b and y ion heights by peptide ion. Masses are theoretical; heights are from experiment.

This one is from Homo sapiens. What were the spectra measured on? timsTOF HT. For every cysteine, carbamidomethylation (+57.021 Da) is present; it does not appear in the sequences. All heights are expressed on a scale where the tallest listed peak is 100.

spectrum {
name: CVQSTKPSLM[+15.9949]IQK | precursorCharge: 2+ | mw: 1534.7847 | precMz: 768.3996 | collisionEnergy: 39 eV
535.29[100] = y4
388.16[77] = b3
475.20[61] = b4
1001.51[59] = b9
735.41[57] = y6
832.46[55] = y7
704.34[45] = b6
1276.69[44] = y11
1148.63[35] = y10
960.55[34] = y8
260.11[33] = b2
1389.69[27] = b12
1148.54[25] = b10
1061.60[24] = y9
275.17[23] = y2
388.26[23] = y3
}

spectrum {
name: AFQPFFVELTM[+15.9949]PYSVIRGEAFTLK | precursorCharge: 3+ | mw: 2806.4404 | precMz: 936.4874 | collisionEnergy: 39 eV
347.17[100] = b3
1231.15[81] = y21 2+
864.95[79] = y15 2+
921.50[60] = y16 2+
1022.02[47] = b17 2+
579.35[45] = y5
1035.55[44] = y18 2+
1079.56[44] = b9
837.43[42] = b7
740.91[39] = y13 2+
738.36[37] = b6
986.02[35] = y17 2+
1295.17[31] = y22 2+
1182.62[28] = y20 2+
591.29[27] = b5
}

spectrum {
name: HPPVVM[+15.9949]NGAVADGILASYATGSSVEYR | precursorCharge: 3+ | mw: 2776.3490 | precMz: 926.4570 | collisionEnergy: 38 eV
797.38[100] = y7
991.00[75] = b20 2+
779.91[71] = b16 2+
898.43[70] = y8
467.22[61] = y3
687.85[54] = b14 2+
545.28[54] = b11 2+
744.39[51] = b15 2+
823.42[51] = b17 2+
1219.56[50] = y11
338.18[47] = y2
235.12[42] = b2
940.47[39] = b19 2+
1019.51[38] = b21 2+
740.36[37] = y6
509.76[36] = b10 2+
460.23[35] = b9 2+
1156.07[32] = b24 2+
1204.58[32] = b12
919.45[31] = b9
758.89[31] = y14 2+
449.72[30] = y8 2+
702.34[29] = y13 2+
1124.53[27] = y22 2+
602.79[26] = b12 2+
653.33[26] = y5
610.28[24] = y11 2+
848.41[23] = b8
1261.60[22] = b13
566.29[22] = y4
1290.60[22] = y12
677.34[21] = b6
904.95[21] = b18 2+
969.46[21] = y9
1132.53[20] = y10
1018.51[19] = b10
1374.68[18] = b14
631.30[17] = b13 2+
1487.77[17] = b15
1645.84[15] = b17
791.39[15] = b7
1403.68[15] = y13
1089.55[14] = b11
431.24[13] = b4
1220.59[13] = b25 2+
}

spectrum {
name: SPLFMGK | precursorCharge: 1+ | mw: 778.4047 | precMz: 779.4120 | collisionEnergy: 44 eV
335.17[100] = y3
298.18[83] = b3
576.29[69] = b5
633.31[62] = b6
445.24[60] = b4
595.33[57] = y5
482.24[43] = y4
692.38[42] = y6
}

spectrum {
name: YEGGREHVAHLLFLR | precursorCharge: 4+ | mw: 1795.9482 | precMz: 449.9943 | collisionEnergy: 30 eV
661.44[100] = y5
548.36[86] = y4
435.27[63] = y3
798.50[16] = y6
999.46[14] = b9
869.54[13] = y7
399.75[10] = y6 2+
829.36[8] = b7
288.20[7] = y2
553.34[6] = y9 2+
484.81[6] = y8 2+
1105.66[6] = y9
293.11[5] = b2
500.24[5] = b9 2+
568.77[5] = b10 2+
928.43[5] = b8
692.30[5] = b6
617.86[4] = y10 2+
464.72[4] = b8 2+
724.42[4] = y12 2+
415.18[4] = b7 2+
350.13[4] = b3
563.26[4] = b5
695.91[3] = y11 2+
752.93[3] = y13 2+
1234.71[3] = y10
968.60[3] = y8
1136.52[2] = b10
}

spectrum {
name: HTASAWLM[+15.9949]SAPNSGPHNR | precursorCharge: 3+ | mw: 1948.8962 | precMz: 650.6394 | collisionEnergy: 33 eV
878.42[100] = y8
654.30[50] = b6
391.19[31] = y7 2+
1036.49[31] = y10
501.23[29] = b9 2+
384.20[28] = b7 2+
781.37[26] = y7
536.75[25] = b10 2+
439.71[25] = y8 2+
667.33[23] = y6
397.18[22] = b4
468.22[21] = b5
777.37[21] = y14 2+
767.38[21] = b7
949.46[21] = y9
475.23[20] = y9 2+
518.75[20] = y10 2+
585.27[19] = b11 2+
457.71[18] = b8 2+
580.30[18] = y5
1072.49[16] = b10
642.30[13] = b12 2+
820.88[13] = y15 2+
1001.45[13] = b9
327.65[12] = b6 2+
523.27[12] = y4
914.42[11] = b8
}

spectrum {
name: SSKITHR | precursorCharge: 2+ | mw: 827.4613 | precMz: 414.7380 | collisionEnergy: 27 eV
413.23[100] = y3
416.25[95] = b4
741.44[88] = y6
303.17[77] = b3
654.40[77] = y5
526.31[58] = y4
312.18[56] = y2
}

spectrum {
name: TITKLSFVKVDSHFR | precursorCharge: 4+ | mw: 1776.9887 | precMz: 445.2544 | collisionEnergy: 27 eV
667.86[100] = y11 2+
322.19[90] = y2
494.27[79] = y8 2+
791.47[78] = b7
661.31[72] = y5
444.74[64] = y7 2+
567.81[64] = y9 2+
459.25[51] = y3
760.37[41] = y6
888.47[41] = y7
1221.64[39] = y10
546.28[34] = y4
987.54[33] = y8
}

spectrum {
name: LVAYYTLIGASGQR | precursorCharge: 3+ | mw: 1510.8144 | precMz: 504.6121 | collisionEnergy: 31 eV
575.29[100] = y6
344.69[32] = y7 2+
688.37[32] = y7
902.51[27] = y9
518.27[24] = y5
284.20[23] = b3
447.26[20] = b4
610.32[19] = b5
360.20[17] = y3
801.46[15] = y8
711.37[14] = b6
447.23[11] = y4
}

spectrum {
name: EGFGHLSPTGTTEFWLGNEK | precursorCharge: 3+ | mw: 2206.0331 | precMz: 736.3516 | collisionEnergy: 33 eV
746.38[100] = y6
893.45[97] = y7
447.22[89] = y4
560.30[82] = y5
447.23[66] = y7 2+
728.34[48] = b7
1022.49[46] = y8
657.80[30] = b13 2+
1123.54[24] = y9
641.31[23] = y11 2+
926.44[22] = b9
641.30[21] = b6
1084.51[20] = b11
983.46[18] = b10
390.20[16] = y3
542.76[16] = b11 2+
731.34[14] = b14 2+
492.23[13] = b10 2+
562.27[13] = y9 2+
824.38[12] = b15 2+
1314.60[11] = b13
909.43[11] = b17 2+
880.92[9] = b16 2+
528.22[9] = b5
937.46[9] = y17 2+
373.70[9] = y6 2+
593.28[8] = b12 2+
276.16[8] = y2
1461.66[7] = b14
511.75[7] = y8 2+
740.36[7] = y13 2+
825.39[6] = b8
1281.61[6] = y11
908.95[5] = y16 2+
463.72[5] = b9 2+
1185.55[5] = b12
321.16[4] = b6 2+
612.80[4] = y10 2+
1224.59[4] = y10
391.16[4] = b4
334.14[4] = b3
413.20[3] = b8 2+
966.45[3] = b18 2+
364.67[2] = b7 2+
783.88[2] = y14 2+
1010.99[2] = y18 2+
1039.50[2] = y19 2+
1382.66[2] = y12
1030.97[2] = b19 2+
1566.74[2] = y14
1647.74[1] = b15
691.83[1] = y12 2+
1479.71[1] = y13
}

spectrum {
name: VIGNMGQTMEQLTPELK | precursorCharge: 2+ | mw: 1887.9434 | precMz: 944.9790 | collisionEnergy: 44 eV
486.29[100] = y4
587.34[29] = y5
957.53[14] = y8
801.39[12] = b8
828.48[12] = y7
1374.69[12] = y12
1189.61[11] = y10
515.26[10] = b5
700.34[9] = b7
384.22[9] = b4
1189.53[9] = b11
1088.57[8] = y9
270.18[6] = b3
700.42[6] = y6
389.24[6] = y3
572.29[5] = b6
260.20[5] = y2
932.43[5] = b9
1403.67[5] = b13
1302.62[5] = b12
213.16[4] = b2
1061.48[3] = b10
1505.73[3] = y13
1317.67[3] = y11
1676.80[3] = y15
}

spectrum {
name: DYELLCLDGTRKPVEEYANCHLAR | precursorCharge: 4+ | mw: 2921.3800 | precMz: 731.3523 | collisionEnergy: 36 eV
408.14[100] = b3
279.10[74] = b2
496.30[58] = y4
1065.03[56] = y18 2+
656.33[42] = y5
1008.49[36] = y17 2+
841.41[34] = y7
950.98[34] = y16 2+
729.84[31] = y12 2+
770.37[31] = y6
421.21[30] = y7 2+
521.22[25] = b4
1145.05[25] = y19 2+
567.26[22] = y9 2+
1004.47[21] = y8
502.74[21] = y8 2+
631.78[19] = y10 2+
634.31[19] = b5
359.24[18] = y3
781.39[16] = b13 2+
1464.72[14] = b12
794.34[13] = b6
1133.52[13] = y9
246.16[12] = y2
681.32[12] = y11 2+
895.44[11] = b15 2+
1262.56[11] = y10
385.69[11] = y6 2+
1201.59[10] = y20 2+
1079.47[9] = b9
871.94[9] = y14 2+
1361.63[9] = y11
1022.45[5] = b8
}

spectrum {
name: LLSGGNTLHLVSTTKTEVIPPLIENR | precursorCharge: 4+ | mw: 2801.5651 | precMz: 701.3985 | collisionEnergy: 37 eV
838.48[100] = y7
983.05[68] = b19 2+
447.25[56] = b9 2+
741.43[54] = y6
419.74[54] = y7 2+
542.29[48] = b6
849.48[37] = y15 2+
531.29[36] = y4
1050.63[33] = y9
899.01[27] = y16 2+
644.37[26] = y5
951.56[25] = y8
1179.67[25] = y10
}